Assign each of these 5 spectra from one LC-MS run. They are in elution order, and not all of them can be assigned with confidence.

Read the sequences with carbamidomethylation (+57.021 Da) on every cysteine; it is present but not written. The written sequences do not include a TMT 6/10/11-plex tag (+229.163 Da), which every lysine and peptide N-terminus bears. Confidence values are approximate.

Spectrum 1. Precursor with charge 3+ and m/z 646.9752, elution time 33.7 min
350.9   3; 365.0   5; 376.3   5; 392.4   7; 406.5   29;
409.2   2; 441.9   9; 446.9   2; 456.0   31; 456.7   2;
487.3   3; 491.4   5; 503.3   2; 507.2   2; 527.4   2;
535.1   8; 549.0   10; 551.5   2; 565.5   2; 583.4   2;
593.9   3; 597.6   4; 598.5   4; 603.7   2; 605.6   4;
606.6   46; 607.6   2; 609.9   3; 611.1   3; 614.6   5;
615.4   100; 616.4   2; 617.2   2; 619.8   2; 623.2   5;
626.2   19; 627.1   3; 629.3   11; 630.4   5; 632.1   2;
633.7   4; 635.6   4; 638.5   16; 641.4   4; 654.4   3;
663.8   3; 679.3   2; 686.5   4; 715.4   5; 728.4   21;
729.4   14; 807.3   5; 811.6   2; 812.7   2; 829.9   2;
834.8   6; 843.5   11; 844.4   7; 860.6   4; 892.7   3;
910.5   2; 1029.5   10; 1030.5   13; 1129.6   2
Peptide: GSHN(+0.98)GQVWDPQCAPR
Certainty: 90%
Measured neutral mass: 1937.904 Da
Labelled peaks:
350.9   3 [n/a]; 365.0   5 [n/a]; 376.3   5 [n/a]; 392.4   7 [n/a]; 406.5   29 [b6^2];
409.2   2 [n/a]; 441.9   9 [n/a]; 446.9   2 [n/a]; 456.0   31 [b7^2]; 456.7   2 [n/a];
487.3   3 [n/a]; 491.4   5 [n/a]; 503.3   2 [y4]; 507.2   2 [n/a]; 527.4   2 [n/a];
535.1   8 [n/a]; 549.0   10 [b8^2]; 551.5   2 [n/a]; 565.5   2 [n/a]; 583.4   2 [n/a];
593.9   3 [n/a]; 597.6   4 [n/a]; 598.5   4 [n/a]; 603.7   2 [n/a]; 605.6   4 [n/a];
606.6   46 [b9^2]; 607.6   2 [n/a]; 609.9   3 [n/a]; 611.1   3 [n/a]; 614.6   5 [n/a];
615.4   100 [n/a]; 616.4   2 [n/a]; 617.2   2 [n/a]; 619.8   2 [n/a]; 623.2   5 [n/a];
626.2   19 [b4]; 627.1   3 [b4 isotope]; 629.3   11 [n/a]; 630.4   5 [n/a]; 632.1   2 [n/a];
633.7   4 [n/a]; 635.6   4 [n/a]; 638.5   16 [n/a]; 641.4   4 [n/a]; 654.4   3 [n/a];
663.8   3 [n/a]; 679.3   2 [n/a]; 686.5   4 [n/a]; 715.4   5 [n/a]; 728.4   21 [y6];
729.4   14 [n/a]; 807.3   5 [n/a]; 811.6   2 [n/a]; 812.7   2 [n/a]; 829.9   2 [n/a];
834.8   6 [n/a]; 843.5   11 [y7]; 844.4   7 [y7 isotope]; 860.6   4 [n/a]; 892.7   3 [n/a];
910.5   2 [b7]; 1029.5   10 [y8]; 1030.5   13 [n/a]; 1129.6   2 [n/a]

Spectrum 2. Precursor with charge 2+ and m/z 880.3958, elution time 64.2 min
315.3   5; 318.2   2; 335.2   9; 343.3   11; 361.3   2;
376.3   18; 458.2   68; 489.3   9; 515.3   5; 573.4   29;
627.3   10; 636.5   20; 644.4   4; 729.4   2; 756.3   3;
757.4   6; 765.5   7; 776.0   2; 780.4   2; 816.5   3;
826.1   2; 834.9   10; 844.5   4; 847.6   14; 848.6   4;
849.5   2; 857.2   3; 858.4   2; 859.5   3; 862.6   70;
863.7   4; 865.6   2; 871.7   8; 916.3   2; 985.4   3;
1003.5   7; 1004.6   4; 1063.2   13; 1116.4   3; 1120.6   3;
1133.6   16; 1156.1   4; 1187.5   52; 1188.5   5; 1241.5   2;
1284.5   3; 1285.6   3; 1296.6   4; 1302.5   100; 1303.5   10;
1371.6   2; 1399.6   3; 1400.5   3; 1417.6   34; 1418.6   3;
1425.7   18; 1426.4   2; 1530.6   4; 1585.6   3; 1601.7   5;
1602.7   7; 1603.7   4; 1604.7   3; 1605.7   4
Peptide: IN(+0.98)DALSCEYECR
Certainty: 99%
Measured neutral mass: 1758.777 Da
Labelled peaks:
315.3   5 [a1]; 318.2   2 [y2-17]; 335.2   9 [y2]; 343.3   11 [b1]; 361.3   2 [n/a];
376.3   18 [n/a]; 458.2   68 [b2]; 489.3   9 [n/a]; 515.3   5 [n/a]; 573.4   29 [b3];
627.3   10 [y4]; 636.5   20 [n/a]; 644.4   4 [b4]; 729.4   2 [n/a]; 756.3   3 [y5];
757.4   6 [b5]; 765.5   7 [n/a]; 776.0   2 [n/a]; 780.4   2 [n/a]; 816.5   3 [a6];
826.1   2 [n/a]; 834.9   10 [n/a]; 844.5   4 [b6]; 847.6   14 [n/a]; 848.6   4 [n/a];
849.5   2 [n/a]; 857.2   3 [n/a]; 858.4   2 [n/a]; 859.5   3 [n/a]; 862.6   70 [n/a];
863.7   4 [n/a]; 865.6   2 [n/a]; 871.7   8 [n/a]; 916.3   2 [y6]; 985.4   3 [y7-18];
1003.5   7 [y7]; 1004.6   4 [b7]; 1063.2   13 [n/a]; 1116.4   3 [n/a]; 1120.6   3 [n/a];
1133.6   16 [b8]; 1156.1   4 [n/a]; 1187.5   52 [y9]; 1188.5   5 [y9 isotope]; 1241.5   2 [n/a];
1284.5   3 [y10-18]; 1285.6   3 [n/a]; 1296.6   4 [b9]; 1302.5   100 [y10]; 1303.5   10 [y10 isotope];
1371.6   2 [n/a]; 1399.6   3 [y11-18]; 1400.5   3 [y11-17]; 1417.6   34 [y11]; 1418.6   3 [y11 isotope];
1425.7   18 [b10]; 1426.4   2 [n/a]; 1530.6   4 [n/a]; 1585.6   3 [b11]; 1601.7   5 [n/a];
1602.7   7 [n/a]; 1603.7   4 [n/a]; 1604.7   3 [n/a]; 1605.7   4 [n/a]

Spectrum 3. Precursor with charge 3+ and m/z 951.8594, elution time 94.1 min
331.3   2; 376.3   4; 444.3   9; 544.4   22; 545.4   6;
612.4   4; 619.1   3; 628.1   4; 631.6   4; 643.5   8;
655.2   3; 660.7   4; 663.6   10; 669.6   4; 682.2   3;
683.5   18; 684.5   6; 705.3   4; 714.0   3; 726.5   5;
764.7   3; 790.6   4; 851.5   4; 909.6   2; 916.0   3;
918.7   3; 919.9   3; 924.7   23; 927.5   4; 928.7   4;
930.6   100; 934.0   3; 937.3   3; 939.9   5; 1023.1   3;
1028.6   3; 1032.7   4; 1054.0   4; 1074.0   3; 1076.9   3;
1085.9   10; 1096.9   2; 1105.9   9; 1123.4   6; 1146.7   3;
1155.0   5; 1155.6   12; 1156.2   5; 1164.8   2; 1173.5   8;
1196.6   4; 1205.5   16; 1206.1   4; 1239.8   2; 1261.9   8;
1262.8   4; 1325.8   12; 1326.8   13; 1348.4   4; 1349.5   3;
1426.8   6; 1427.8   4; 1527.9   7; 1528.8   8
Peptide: TLPAAPASTN(+0.98)TTATPSLTHM(+15.99)VPAK
Certainty: 55%
Runners-up: TLPAAPASTNTTATPSLTHM(+15.99)VPAK selected as M+1 (35%)
A deamidated peptide is hard to tell from a heavier isotope of the unmodified one.
Measured neutral mass: 2852.556 Da
Labelled peaks for the leading candidate:
331.3   2 [b1]; 376.3   4 [y1]; 444.3   9 [b2]; 544.4   22 [y3]; 545.4   6 [y3 isotope];
612.4   4 [b4]; 619.1   3 [n/a]; 628.1   4 [n/a]; 631.6   4 [n/a]; 643.5   8 [y4];
655.2   3 [n/a]; 660.7   4 [n/a]; 663.6   10 [y10^2]; 669.6   4 [n/a]; 682.2   3 [n/a];
683.5   18 [b5]; 684.5   6 [b5 isotope]; 705.3   4 [n/a]; 714.0   3 [y11^2]; 726.5   5 [n/a];
764.7   3 [n/a]; 790.6   4 [y5]; 851.5   4 [b7]; 909.6   2 [y6-18]; 916.0   3 [n/a];
918.7   3 [n/a]; 919.9   3 [n/a]; 924.7   23 [n/a]; 927.5   4 [y6]; 928.7   4 [n/a];
930.6   100 [n/a]; 934.0   3 [n/a]; 937.3   3 [n/a]; 939.9   5 [n/a]; 1023.1   3 [n/a];
1028.6   3 [y7]; 1032.7   4 [b19^2]; 1054.0   4 [n/a]; 1074.0   3 [n/a]; 1076.9   3 [n/a];
1085.9   10 [y19^2]; 1096.9   2 [n/a]; 1105.9   9 [b20^2]; 1123.4   6 [n/a]; 1146.7   3 [b21-18^2];
1155.0   5 [n/a]; 1155.6   12 [b21^2]; 1156.2   5 [n/a]; 1164.8   2 [n/a]; 1173.5   8 [n/a];
1196.6   4 [n/a]; 1205.5   16 [y22^2]; 1206.1   4 [n/a]; 1239.8   2 [b23^2]; 1261.9   8 [n/a];
1262.8   4 [n/a]; 1325.8   12 [y10]; 1326.8   13 [n/a]; 1348.4   4 [n/a]; 1349.5   3 [n/a];
1426.8   6 [y11]; 1427.8   4 [n/a]; 1527.9   7 [n/a]; 1528.8   8 [b14]

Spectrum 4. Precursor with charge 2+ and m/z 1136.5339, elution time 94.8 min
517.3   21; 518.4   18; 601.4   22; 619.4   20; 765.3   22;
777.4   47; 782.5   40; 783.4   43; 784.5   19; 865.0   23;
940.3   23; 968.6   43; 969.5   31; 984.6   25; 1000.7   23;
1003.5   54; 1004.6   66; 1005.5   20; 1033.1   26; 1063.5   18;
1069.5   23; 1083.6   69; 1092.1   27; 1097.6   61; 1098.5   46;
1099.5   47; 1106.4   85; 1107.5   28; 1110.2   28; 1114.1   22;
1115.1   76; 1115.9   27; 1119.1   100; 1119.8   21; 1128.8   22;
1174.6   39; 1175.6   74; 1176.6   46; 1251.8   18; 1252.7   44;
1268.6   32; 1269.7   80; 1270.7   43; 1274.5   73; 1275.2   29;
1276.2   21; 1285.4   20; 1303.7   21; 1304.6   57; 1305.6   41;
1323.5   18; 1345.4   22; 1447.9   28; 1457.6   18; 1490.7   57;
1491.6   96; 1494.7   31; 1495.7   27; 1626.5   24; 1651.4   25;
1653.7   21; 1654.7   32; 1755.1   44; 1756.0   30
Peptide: NSSTYWEGNPEMETLQR selected as M+1
Certainty: 65%
Runners-up: NSSTYWEGN(+0.98)PEMETLQR (35%)
A deamidated peptide is hard to tell from a heavier isotope of the unmodified one.
Measured neutral mass: 2271.053 Da (M+1 peak)
Labelled peaks for the leading candidate:
517.3   21 [y4]; 518.4   18 [n/a]; 601.4   22 [b4-18]; 619.4   20 [b4]; 765.3   22 [b5-17];
777.4   47 [y6]; 782.5   40 [b5]; 783.4   43 [n/a]; 784.5   19 [n/a]; 865.0   23 [n/a];
940.3   23 [n/a]; 968.6   43 [b6]; 969.5   31 [b6 isotope]; 984.6   25 [n/a]; 1000.7   23 [n/a];
1003.5   54 [y8]; 1004.6   66 [n/a]; 1005.5   20 [n/a]; 1033.1   26 [n/a]; 1063.5   18 [n/a];
1069.5   23 [a7]; 1083.6   69 [n/a]; 1092.1   27 [n/a]; 1097.6   61 [b7]; 1098.5   46 [b7 isotope];
1099.5   47 [n/a]; 1106.4   85 [n/a]; 1107.5   28 [n/a]; 1110.2   28 [n/a]; 1114.1   22 [n/a];
1115.1   76 [n/a]; 1115.9   27 [n/a]; 1119.1   100 [n/a]; 1119.8   21 [n/a]; 1128.8   22 [n/a];
1174.6   39 [y10]; 1175.6   74 [n/a]; 1176.6   46 [n/a]; 1251.8   18 [n/a]; 1252.7   44 [n/a];
1268.6   32 [b9]; 1269.7   80 [n/a]; 1270.7   43 [n/a]; 1274.5   73 [n/a]; 1275.2   29 [n/a];
1276.2   21 [n/a]; 1285.4   20 [n/a]; 1303.7   21 [y11]; 1304.6   57 [n/a]; 1305.6   41 [n/a];
1323.5   18 [n/a]; 1345.4   22 [n/a]; 1447.9   28 [n/a]; 1457.6   18 [n/a]; 1490.7   57 [n/a];
1491.6   96 [n/a]; 1494.7   31 [b11]; 1495.7   27 [b11 isotope]; 1626.5   24 [n/a]; 1651.4   25 [n/a];
1653.7   21 [n/a]; 1654.7   32 [n/a]; 1755.1   44 [n/a]; 1756.0   30 [n/a]

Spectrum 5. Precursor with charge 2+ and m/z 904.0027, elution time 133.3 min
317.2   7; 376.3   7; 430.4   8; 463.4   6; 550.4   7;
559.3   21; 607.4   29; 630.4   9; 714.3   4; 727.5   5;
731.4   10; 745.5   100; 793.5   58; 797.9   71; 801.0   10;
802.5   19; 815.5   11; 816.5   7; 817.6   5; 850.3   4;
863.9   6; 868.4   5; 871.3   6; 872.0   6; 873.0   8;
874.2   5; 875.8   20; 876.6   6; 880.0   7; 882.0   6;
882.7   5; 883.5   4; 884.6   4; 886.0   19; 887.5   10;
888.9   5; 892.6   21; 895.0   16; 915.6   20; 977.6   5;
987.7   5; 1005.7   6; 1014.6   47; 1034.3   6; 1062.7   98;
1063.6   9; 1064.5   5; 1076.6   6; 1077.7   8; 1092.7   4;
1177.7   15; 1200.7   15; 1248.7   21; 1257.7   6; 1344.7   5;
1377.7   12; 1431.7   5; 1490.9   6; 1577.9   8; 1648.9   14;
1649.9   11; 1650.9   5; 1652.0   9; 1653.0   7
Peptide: SIQ(+0.98)ADGLVWGSSK
Certainty: 99%
Measured neutral mass: 1805.991 Da
Labelled peaks:
317.2   7 [b1]; 376.3   7 [y1]; 430.4   8 [b2]; 463.4   6 [y2]; 550.4   7 [y3];
559.3   21 [b3]; 607.4   29 [y4]; 630.4   9 [b4]; 714.3   4 [n/a]; 727.5   5 [b5-18];
731.4   10 [n/a]; 745.5   100 [b5]; 793.5   58 [y5]; 797.9   71 [n/a]; 801.0   10 [n/a];
802.5   19 [b6]; 815.5   11 [n/a]; 816.5   7 [n/a]; 817.6   5 [n/a]; 850.3   4 [n/a];
863.9   6 [n/a]; 868.4   5 [n/a]; 871.3   6 [n/a]; 872.0   6 [n/a]; 873.0   8 [n/a];
874.2   5 [n/a]; 875.8   20 [n/a]; 876.6   6 [n/a]; 880.0   7 [n/a]; 882.0   6 [n/a];
882.7   5 [n/a]; 883.5   4 [n/a]; 884.6   4 [n/a]; 886.0   19 [n/a]; 887.5   10 [a7];
888.9   5 [n/a]; 892.6   21 [y6]; 895.0   16 [prec-18^2]; 915.6   20 [b7]; 977.6   5 [n/a];
987.7   5 [y7-18]; 1005.7   6 [y7]; 1014.6   47 [b8]; 1034.3   6 [n/a]; 1062.7   98 [y8];
1063.6   9 [y8 isotope]; 1064.5   5 [n/a]; 1076.6   6 [n/a]; 1077.7   8 [n/a]; 1092.7   4 [n/a];
1177.7   15 [y9]; 1200.7   15 [b9]; 1248.7   21 [y10]; 1257.7   6 [b10]; 1344.7   5 [b11];
1377.7   12 [y11]; 1431.7   5 [b12]; 1490.9   6 [y12]; 1577.9   8 [n/a]; 1648.9   14 [n/a];
1649.9   11 [n/a]; 1650.9   5 [n/a]; 1652.0   9 [n/a]; 1653.0   7 [n/a]

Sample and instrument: Organism(s): Homo sapiens. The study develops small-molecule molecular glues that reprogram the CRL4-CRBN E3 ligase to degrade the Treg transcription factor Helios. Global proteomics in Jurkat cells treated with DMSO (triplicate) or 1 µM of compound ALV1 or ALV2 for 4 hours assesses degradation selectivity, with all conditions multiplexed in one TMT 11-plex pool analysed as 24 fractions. Sample details: run type: fraction series; strain: Jurkat; material: cells; health: T-cell acute lymphoblastic leukemia cell line; time: 4 hours; tmt channels: vehicle (DMSO) x3, ALV1 1 µM, ALV2 1 µM; fraction: 24. Cleavage enzyme: trypsin. The mass spectrometer used was Orbitrap Fusion Lumos, with CID as the fragmentation method. The fragment scans are low resolution (about ±0.5 m/z).